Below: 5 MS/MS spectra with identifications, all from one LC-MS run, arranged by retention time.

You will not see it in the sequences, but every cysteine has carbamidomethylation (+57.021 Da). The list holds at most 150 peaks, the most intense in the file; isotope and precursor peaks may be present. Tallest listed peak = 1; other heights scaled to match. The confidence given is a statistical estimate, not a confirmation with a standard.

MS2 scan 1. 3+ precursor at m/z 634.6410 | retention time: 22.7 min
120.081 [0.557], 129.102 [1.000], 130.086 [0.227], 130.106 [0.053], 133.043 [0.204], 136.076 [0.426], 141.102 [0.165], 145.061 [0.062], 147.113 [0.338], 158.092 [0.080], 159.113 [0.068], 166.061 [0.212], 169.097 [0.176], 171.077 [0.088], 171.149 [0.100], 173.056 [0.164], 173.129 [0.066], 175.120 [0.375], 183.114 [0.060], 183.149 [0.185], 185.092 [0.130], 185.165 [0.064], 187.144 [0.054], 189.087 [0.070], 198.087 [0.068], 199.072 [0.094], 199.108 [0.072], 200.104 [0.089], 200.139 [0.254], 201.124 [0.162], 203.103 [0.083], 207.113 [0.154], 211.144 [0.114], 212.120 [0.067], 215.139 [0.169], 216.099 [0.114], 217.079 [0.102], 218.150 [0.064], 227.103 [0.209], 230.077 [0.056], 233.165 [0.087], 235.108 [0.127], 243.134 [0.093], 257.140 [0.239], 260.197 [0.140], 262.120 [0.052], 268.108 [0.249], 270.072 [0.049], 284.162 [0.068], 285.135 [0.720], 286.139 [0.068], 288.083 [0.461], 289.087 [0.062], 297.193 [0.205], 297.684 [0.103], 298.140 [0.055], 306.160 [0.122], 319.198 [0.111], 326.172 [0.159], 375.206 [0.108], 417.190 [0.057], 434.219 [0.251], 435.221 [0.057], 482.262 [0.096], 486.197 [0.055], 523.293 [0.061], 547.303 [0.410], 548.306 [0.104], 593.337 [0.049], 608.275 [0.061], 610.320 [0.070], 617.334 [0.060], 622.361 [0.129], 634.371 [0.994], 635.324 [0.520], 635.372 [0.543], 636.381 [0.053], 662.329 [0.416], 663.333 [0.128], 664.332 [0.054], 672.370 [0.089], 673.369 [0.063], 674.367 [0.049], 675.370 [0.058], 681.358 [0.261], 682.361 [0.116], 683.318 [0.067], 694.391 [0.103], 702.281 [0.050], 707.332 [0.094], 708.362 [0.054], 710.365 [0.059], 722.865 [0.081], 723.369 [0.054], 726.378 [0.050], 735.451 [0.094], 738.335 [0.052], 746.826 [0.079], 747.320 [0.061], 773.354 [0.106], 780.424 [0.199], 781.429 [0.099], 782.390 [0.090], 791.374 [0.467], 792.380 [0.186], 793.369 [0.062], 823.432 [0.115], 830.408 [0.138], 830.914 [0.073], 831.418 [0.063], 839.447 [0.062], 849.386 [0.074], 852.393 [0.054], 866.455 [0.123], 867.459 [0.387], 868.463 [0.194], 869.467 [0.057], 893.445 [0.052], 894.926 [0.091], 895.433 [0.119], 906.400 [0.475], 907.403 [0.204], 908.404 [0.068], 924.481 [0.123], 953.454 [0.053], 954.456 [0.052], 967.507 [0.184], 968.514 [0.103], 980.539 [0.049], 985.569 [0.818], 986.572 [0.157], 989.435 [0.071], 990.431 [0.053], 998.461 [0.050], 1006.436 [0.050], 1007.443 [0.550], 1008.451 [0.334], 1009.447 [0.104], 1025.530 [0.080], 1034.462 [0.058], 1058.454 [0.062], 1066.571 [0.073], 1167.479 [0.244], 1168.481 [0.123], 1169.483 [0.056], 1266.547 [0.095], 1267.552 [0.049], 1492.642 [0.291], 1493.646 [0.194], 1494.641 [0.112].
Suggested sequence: LPAKPEVCTDEDIQMR (prob. 99%)
Fragment ions: 133.043 [C(cam) immonium], 158.092 [y1-NH3], 175.120 [y1], 183.149 [a2], 211.144 [b2], 297.193 [int. PAK], 306.160 [y2], 326.172 [int. PEV], 417.190 [y3-NH3], 434.219 [y3], 435.221 [y3+i], 523.293 [int. PAKPE], 547.303 [y4], 548.306 [y4+i], 622.361 [int. PAKPEV], 662.329 [y5], 663.333 [y5+i], 664.332 [y5+2i], 702.281 [int. PEVCTD], 746.826 [y12^2], 791.374 [y6], 792.380 [y6+i], 894.926 [y15^2], 895.433 [y15^2+i], 906.400 [y7], 907.403 [y7+i], 908.404 [y7+2i], 989.435 [y8-H2O], 990.431 [y8-H2O+i], 1007.443 [y8], 1008.451 [y8+i], 1009.447 [y8+2i], 1167.479 [y9], 1168.481 [y9+i], 1169.483 [y9+2i], 1266.547 [y10], 1267.552 [y10+i], 1492.642 [y12], 1493.646 [y12+i], 1494.641 [y12+2i]

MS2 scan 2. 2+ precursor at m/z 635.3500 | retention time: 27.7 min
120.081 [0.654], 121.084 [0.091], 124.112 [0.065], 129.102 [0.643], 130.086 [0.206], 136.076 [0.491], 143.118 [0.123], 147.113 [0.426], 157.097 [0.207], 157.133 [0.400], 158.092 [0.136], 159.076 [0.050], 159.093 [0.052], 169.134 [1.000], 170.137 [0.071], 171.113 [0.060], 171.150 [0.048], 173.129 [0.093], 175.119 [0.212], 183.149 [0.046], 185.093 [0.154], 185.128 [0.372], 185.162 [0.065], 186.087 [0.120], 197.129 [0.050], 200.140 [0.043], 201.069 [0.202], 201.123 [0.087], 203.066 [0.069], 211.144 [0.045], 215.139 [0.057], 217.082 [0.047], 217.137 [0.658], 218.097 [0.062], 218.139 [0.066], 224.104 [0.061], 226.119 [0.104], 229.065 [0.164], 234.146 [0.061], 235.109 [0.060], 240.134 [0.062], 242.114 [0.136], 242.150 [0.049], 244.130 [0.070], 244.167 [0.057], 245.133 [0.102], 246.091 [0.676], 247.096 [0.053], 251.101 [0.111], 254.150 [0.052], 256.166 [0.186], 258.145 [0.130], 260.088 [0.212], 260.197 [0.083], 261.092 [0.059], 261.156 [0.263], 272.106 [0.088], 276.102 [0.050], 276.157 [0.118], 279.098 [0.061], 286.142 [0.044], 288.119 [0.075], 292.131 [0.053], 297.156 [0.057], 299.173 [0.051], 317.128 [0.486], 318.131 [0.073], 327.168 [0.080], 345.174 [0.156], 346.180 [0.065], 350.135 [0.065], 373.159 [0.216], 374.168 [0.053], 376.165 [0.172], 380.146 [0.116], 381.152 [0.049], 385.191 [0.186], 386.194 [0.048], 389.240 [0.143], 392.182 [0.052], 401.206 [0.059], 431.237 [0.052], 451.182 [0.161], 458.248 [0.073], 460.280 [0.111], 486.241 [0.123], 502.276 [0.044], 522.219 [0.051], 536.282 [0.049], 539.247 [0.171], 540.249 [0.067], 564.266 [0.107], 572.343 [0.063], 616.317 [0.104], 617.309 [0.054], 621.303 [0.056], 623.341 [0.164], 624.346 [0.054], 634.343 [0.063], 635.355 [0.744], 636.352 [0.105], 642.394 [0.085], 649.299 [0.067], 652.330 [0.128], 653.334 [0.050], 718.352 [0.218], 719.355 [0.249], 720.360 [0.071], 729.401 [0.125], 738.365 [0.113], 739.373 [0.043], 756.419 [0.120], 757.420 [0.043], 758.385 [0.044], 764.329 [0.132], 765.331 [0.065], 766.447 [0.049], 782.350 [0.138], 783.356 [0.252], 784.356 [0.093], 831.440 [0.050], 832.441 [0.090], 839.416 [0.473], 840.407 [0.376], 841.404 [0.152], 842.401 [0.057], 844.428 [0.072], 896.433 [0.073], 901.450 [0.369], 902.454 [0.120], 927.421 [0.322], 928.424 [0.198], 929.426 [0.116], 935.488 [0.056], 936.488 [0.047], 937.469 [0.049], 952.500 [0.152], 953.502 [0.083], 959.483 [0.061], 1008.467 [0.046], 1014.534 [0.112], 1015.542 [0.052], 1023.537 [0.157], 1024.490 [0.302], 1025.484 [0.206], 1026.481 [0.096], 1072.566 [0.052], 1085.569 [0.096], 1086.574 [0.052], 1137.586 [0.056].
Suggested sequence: ALALGDLNAAGQR (prob. 90%)
Fragment ions: 157.133 [a2], 158.092 [y1-NH3], 175.119 [y1], 185.128 [b2], 256.166 [b3], 431.237 [y4], 502.276 [y5], 616.317 [y6], 729.401 [y7], 844.428 [y8], 901.450 [y9], 902.454 [y9+i], 1014.534 [y10], 1015.542 [y10+i], 1085.569 [y11], 1086.574 [y11+i]

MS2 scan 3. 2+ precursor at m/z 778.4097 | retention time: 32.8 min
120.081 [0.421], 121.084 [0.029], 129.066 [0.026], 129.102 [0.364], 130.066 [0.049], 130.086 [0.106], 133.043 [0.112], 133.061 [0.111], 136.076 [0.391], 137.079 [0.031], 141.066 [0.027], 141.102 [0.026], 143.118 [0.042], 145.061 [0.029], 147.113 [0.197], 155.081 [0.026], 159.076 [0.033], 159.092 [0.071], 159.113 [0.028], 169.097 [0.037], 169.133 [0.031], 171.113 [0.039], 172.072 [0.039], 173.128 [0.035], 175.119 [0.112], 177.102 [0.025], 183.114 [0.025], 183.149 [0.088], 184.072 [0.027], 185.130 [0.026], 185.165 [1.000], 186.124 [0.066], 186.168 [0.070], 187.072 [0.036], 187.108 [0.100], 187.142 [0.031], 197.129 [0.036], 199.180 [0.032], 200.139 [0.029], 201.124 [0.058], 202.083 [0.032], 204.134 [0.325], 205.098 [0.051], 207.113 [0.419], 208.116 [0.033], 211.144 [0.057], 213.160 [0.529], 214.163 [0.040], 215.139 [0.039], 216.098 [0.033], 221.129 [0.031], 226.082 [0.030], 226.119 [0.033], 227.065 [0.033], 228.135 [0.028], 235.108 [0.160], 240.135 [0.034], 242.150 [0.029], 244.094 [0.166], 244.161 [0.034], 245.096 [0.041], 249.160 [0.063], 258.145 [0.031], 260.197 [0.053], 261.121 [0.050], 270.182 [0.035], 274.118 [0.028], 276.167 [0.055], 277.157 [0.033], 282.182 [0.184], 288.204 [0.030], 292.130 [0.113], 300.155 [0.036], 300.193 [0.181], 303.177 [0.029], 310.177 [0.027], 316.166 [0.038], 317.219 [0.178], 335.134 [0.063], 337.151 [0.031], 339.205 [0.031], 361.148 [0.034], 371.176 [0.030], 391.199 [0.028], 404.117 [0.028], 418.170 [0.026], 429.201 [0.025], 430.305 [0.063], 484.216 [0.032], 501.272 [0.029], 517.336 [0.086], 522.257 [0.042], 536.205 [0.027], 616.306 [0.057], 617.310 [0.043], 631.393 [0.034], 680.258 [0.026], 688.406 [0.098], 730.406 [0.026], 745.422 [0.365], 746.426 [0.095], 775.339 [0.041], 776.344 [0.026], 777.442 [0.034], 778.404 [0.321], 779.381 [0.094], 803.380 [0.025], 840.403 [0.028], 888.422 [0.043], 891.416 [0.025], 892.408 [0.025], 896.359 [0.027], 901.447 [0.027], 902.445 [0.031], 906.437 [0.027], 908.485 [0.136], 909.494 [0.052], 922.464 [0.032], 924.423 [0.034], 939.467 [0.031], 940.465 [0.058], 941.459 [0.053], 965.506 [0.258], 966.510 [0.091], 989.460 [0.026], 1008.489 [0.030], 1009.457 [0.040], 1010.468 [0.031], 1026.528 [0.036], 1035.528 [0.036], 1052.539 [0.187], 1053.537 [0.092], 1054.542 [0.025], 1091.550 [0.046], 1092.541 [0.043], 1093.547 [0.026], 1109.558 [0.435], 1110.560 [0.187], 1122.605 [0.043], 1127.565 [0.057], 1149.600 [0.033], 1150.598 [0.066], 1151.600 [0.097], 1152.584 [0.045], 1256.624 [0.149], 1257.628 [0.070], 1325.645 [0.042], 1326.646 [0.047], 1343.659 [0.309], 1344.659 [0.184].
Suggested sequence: IVSFGSGYGGNSLLGK (prob. 99%)
Fragment ions: 120.081 [F immonium], 121.084 [F immonium+i], 129.102 [y1-H2O], 130.086 [y1-NH3], 136.076 [Y immonium], 137.079 [Y immonium+i], 143.118 [int. LG-CO], 145.061 [int. GS], 147.113 [y1], 171.113 [int. LG], 172.072 [int. GN], 173.128 [int. SL-CO], 177.102 [int. FG-CO], 183.114 [int. SL-H2O], 184.072 [int. NS-H2O], 185.165 [a2], 186.124 [y2-H2O], 186.168 [a2+i], 187.108 [y2-NH3], 201.124 [int. SL], 202.083 [int. NS], 204.134 [y2], 205.098 [int. FG], 207.113 [int. SF-CO], 208.116 [int. SF-CO+i], 213.160 [b2], 214.163 [b2+i], 235.108 [int. SF], 274.118 [int. SFG-H2O], 282.182 [b3-H2O], 292.130 [int. SFG], 300.193 [b3], 317.219 [y3], 335.134 [int. GYGG], 391.199 [int. VSFG], 430.305 [y4], 517.336 [y5], 688.406 [y7], 745.422 [y8], 746.426 [y8+i], 908.485 [y9], 909.494 [y9+i], 965.506 [y10], 966.510 [y10+i], 1052.539 [y11], 1053.537 [y11+i], 1054.542 [y11+2i], 1091.550 [y12-H2O], 1109.558 [y12], 1110.560 [y12+i], 1256.624 [y13], 1257.628 [y13+i], 1325.645 [y14-H2O], 1326.646 [y14-H2O+i], 1343.659 [y14], 1344.659 [y14+i]

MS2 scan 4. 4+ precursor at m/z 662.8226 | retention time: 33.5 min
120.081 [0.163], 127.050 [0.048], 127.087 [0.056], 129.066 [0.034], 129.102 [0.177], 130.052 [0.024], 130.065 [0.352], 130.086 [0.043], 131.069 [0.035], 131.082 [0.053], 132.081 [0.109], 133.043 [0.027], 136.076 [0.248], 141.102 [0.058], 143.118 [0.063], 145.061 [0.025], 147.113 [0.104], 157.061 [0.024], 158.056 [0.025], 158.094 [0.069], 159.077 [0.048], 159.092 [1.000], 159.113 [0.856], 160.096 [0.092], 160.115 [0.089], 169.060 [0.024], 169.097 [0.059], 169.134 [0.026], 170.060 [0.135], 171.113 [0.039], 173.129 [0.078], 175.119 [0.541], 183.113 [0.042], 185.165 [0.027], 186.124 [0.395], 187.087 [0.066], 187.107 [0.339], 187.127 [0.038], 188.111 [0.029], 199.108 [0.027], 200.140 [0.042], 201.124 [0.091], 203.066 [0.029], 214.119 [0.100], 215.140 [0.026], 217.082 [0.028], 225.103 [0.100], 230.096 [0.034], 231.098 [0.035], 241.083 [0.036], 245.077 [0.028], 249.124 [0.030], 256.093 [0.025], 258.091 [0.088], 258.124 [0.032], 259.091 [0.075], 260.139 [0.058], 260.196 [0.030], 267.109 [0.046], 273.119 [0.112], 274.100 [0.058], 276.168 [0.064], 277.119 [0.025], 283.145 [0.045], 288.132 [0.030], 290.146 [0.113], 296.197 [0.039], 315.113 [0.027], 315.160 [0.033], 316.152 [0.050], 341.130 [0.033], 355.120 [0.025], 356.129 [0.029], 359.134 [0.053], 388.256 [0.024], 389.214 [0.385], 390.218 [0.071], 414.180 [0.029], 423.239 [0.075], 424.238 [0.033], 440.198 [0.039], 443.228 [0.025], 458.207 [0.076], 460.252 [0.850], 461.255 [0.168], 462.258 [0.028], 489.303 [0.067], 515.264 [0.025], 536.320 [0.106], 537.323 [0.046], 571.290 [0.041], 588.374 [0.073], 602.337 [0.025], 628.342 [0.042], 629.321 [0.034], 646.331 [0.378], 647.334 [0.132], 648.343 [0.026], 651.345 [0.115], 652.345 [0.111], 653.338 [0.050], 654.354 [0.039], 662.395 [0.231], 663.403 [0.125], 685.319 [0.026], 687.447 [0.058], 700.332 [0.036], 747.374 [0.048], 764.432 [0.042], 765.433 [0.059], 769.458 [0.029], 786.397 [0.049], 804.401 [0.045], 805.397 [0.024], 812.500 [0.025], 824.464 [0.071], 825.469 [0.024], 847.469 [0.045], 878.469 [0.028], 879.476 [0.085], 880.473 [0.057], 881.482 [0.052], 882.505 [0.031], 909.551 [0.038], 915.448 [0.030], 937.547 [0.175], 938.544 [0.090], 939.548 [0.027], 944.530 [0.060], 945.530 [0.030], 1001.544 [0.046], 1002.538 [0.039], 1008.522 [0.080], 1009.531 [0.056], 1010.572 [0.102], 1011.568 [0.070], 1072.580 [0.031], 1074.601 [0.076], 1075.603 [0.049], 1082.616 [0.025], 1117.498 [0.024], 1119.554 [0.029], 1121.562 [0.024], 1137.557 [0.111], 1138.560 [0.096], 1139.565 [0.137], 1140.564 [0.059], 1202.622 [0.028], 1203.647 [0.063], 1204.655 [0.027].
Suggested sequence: GDTVVRPVLHEFYSDEGTWAVDR (prob. 99%)
Fragment ions: 120.081 [F immonium], 131.082 [int. GT-CO], 136.076 [Y immonium], 143.118 [int. AV-CO], 145.061 [a2], 158.094 [y1-NH3], 159.077 [int. GT], 159.092 [W immonium], 160.096 [W immonium+i], 171.113 [int. AV], 173.129 [int. TV-CO], 175.119 [y1], 183.113 [int. TV-H2O], 201.124 [int. TV], 203.066 [int. SD], 217.082 [int. DT], 245.077 [int. DE], 249.124 [int. EF-CO], 256.093 [b3-H2O], 258.124 [int. WA], 260.139 [int. TW-CO], 267.109 [int. HE], 273.119 [y2-NH3], 274.100 [b3], 277.119 [int. EF], 288.132 [int. TW], 290.146 [y2], 315.160 [y5-NH3^2], 316.152 [int. DTV], 389.214 [y3], 390.218 [y3+i], 414.180 [int. HEF], 443.228 [y4-NH3], 460.252 [y4], 461.255 [y4+i], 462.258 [y4+2i], 628.342 [b6], 646.331 [y5], 647.334 [y5+i], 648.343 [y5+2i], 747.374 [y6], 786.397 [y7-H2O], 804.401 [y7], 824.464 [b8], 825.469 [b8+i], 909.551 [a9], 937.547 [b9], 938.544 [b9+i], 939.548 [b9+2i], 1074.601 [b10], 1075.603 [b10+i], 1117.498 [y10-H2O], 1203.647 [b11], 1204.655 [b11+i]
Probably mixed in: NVPCTVIEAGPCVVTQIK [z=3] - 147.113 [y1], 214.119 [b2], 260.196 [y2], 388.256 [y3], 489.303 [y4], 588.374 [y5], 847.469 [y7], 1001.544 [y9], 1072.580 [y10], 1138.560 [b11]

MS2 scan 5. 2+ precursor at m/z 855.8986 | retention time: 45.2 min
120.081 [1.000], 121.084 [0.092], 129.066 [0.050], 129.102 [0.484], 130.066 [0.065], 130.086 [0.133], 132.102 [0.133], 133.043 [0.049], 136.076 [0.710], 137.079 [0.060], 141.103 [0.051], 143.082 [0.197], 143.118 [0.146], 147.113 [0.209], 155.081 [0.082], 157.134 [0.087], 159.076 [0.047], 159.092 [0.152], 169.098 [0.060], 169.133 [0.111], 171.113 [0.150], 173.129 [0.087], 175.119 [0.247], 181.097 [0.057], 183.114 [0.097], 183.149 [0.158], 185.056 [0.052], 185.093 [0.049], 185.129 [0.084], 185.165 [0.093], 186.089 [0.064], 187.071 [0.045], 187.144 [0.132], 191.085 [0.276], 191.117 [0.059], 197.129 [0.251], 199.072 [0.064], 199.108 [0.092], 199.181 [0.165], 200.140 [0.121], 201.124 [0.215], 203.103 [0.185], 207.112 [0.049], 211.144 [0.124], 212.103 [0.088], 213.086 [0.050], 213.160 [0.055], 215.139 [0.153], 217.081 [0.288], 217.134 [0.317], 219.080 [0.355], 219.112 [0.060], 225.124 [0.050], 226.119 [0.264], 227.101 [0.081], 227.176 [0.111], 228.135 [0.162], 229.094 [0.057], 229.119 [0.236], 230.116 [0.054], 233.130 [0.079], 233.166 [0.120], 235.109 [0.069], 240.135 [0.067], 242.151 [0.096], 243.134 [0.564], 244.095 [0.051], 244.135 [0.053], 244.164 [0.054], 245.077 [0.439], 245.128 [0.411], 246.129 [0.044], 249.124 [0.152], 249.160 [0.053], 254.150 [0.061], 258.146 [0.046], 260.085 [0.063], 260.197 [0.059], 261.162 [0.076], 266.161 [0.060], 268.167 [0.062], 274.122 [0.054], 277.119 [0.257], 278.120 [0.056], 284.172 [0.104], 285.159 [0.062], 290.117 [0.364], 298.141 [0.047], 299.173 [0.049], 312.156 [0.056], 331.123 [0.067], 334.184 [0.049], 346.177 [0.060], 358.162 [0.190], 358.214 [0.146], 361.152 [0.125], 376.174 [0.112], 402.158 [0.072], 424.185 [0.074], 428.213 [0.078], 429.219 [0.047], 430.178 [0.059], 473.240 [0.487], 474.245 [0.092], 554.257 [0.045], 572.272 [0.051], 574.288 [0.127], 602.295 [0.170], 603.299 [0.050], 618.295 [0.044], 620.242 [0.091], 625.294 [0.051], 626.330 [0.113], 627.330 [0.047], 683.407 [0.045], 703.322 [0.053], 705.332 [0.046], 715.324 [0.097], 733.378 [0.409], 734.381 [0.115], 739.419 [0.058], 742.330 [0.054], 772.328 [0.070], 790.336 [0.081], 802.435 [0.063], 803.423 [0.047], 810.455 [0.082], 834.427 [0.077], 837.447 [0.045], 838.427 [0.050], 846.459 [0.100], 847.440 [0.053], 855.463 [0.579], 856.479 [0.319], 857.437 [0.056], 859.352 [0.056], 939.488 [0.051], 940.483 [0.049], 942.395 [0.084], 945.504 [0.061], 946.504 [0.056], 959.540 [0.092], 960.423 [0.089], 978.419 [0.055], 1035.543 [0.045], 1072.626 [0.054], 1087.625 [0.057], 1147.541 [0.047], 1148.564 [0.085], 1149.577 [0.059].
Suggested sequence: SMAASGDLGSTPFLDEL (prob. 99%)
Fragment ions: 120.081 [F immonium], 121.084 [F immonium+i], 132.102 [y1], 191.085 [a2], 219.080 [b2], 240.135 [int. LGS-H2O], 243.134 [y2-H2O], 244.135 [y2-H2O+i], 258.146 [int. LGS], 274.122 [int. MAA], 290.117 [b3], 331.123 [int. ASGD], 346.177 [int. TPF], 358.162 [y3-H2O], 358.214 [int. PFL], 361.152 [b4], 376.174 [y3], 430.178 [b5-H2O], 473.240 [int. PFLD], 474.245 [int. PFLD+i], 620.242 [b7], 733.378 [y6], 734.381 [y6+i], 772.328 [b9-H2O], 790.336 [b9], 834.427 [y7], 859.352 [b10-H2O], 960.423 [b11-H2O], 978.419 [b11]

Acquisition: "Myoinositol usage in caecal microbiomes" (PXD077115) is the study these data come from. The sample originates from Gallus gallus. Sample details: material: enrichment culture cell pellet from caecal digesta; treatment: 13C-labelled myo-inositol, 1 mM; dose: 1 mM; time: 8 hour incubation; medium: anaerobic minimal medium, 39 °C. Digestion of the proteins employed trypsin. Note that the data were acquired on Q Exactive HF with HCD fragmentation.